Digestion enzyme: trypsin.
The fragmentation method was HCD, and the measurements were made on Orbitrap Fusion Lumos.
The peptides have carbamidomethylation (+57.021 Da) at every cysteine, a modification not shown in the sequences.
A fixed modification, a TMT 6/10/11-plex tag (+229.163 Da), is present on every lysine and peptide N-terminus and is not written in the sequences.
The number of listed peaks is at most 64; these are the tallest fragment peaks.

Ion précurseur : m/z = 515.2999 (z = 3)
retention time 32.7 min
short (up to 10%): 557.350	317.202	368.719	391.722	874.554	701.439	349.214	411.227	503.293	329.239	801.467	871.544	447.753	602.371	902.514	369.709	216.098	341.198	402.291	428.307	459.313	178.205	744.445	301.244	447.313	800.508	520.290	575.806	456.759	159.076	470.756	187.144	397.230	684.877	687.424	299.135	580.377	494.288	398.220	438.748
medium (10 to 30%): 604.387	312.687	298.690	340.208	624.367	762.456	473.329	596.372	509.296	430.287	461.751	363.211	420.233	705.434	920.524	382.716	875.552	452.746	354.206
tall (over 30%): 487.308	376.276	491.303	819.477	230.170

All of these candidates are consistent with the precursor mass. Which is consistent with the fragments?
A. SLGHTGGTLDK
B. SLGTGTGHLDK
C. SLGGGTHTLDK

Answer: A
b and y ion matches: 16 for A, 7 for B and 9 for C.

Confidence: 99%
Identified fragments: 159.076: internal TG; 216.098: internal TGG; 230.170: tag ion; 312.687: b4 2+; 317.202: b1; 354.206: b5-H2O 2+; 363.211: b5 2+; 376.276: y1; 382.716: b6-H2O 2+; 391.722: b6 2+; 402.291: a2; 411.227: b7-H2O 2+; 420.233: b7 2+; 430.287: b2; 459.313: a3; 461.751: b8-H2O 2+; 470.756: b8 2+; 487.308: b3; 491.303: y2; 509.296: parent-H2O 3+; 520.290: y8-H2O 2+; 575.806: b10-H2O 2+; 596.372: a4; 604.387: y3; 624.367: b4; 687.424: y4-H2O; 705.434: y4; 744.445: y5-H2O; 762.456: y5; 801.467: y6-H2O; 819.477: y6; 902.514: y7-H2O; 920.524: y7